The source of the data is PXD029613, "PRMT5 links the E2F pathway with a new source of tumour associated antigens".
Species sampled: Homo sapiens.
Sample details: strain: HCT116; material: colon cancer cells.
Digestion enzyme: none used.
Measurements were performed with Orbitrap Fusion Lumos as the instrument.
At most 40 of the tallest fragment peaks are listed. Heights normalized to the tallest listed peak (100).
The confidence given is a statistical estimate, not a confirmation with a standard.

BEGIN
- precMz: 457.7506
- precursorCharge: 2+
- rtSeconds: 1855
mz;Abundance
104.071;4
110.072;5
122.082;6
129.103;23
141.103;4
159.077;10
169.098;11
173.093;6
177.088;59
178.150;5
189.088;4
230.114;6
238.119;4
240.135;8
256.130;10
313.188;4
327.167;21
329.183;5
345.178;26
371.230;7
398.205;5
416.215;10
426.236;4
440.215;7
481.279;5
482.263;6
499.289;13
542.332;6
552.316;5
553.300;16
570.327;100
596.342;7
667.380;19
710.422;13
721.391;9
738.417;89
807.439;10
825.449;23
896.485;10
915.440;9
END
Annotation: 141.103 is internal-AP-CO, 159.077 is y_2-H2O, 169.098 is internal-AP, 177.088 is y_2, 230.114 is y_3-H2O, 238.119 is internal-PAS-H2O, 240.135 is b_2-H2O, 256.130 is internal-PAS, 313.188 is internal-IQA, 327.167 is y_4-H2O, 345.178 is y_4, 371.230 is b_3, 398.205 is y_5-H2O, 416.215 is y_5, 481.279 is b_4-H2O, 482.263 is b_4-NH3, 499.289 is b_4, 542.332 is a_5, 552.316 is b_5-H2O, 553.300 is b_5-NH3, 570.327 is b_5, 667.380 is b_6, 710.422 is a_7, 721.391 is b_7-NH3, 738.417 is b_7, 807.439 is b_8-H2O, 825.449 is b_8
Leading candidate: KEIQAPASA
Conf.: firm
Mods: none | Formula: C39H67N11O14 | Error: -0.3 ppm | Explained intensity: 84% | Protein: U3 small nucleolar RNA-interacting protein 2 (RRP9, O43818) | Residues: 129-137 | Organism: Homo sapiens | Order not fixed by the main ion series: K1-I3